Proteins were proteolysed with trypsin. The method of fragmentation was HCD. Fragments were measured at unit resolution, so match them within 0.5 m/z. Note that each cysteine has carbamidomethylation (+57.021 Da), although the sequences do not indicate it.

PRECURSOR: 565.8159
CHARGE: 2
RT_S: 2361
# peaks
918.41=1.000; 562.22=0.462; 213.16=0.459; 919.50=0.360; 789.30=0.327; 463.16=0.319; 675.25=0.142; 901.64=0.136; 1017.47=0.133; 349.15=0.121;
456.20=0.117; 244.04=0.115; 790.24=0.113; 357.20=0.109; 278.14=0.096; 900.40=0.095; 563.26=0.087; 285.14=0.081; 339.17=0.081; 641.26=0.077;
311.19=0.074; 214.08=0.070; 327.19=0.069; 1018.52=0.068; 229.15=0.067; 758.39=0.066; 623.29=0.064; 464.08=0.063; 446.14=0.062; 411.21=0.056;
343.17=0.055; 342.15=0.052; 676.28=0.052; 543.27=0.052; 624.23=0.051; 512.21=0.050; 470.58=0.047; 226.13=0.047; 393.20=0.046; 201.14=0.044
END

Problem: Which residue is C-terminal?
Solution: Lysine [K].

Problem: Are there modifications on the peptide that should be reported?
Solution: None to report.

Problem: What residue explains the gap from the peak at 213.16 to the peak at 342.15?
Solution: The gap equals 128.99 and corresponds to glutamate (E), which has a residue mass of 129.04.

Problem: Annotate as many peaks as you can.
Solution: y2 +MK (278.14) | y3 +A (349.15) | y4 +N (463.16) | y5 +V (562.22) | y6 +I (675.25) | y7 +N (789.30) | y8 +E (918.41) | y9 +V (1017.47) | b2 +LV (213.16) | b3 +E (342.15) | b4 +N (456.20) | y4-NH3 (446.14) | y8-H2O (900.40) | y4 isotope (464.08) | y5 isotope (563.26) | y6 isotope (676.28) | y7 isotope (790.24) | y8 isotope (919.50) | y9 isotope (1018.52)

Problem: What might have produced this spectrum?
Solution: LVENIVNAMK
Assignment confidence: high, 99%

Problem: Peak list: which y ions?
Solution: y2, y3, y4, y5, y6, y7, y8 and y9.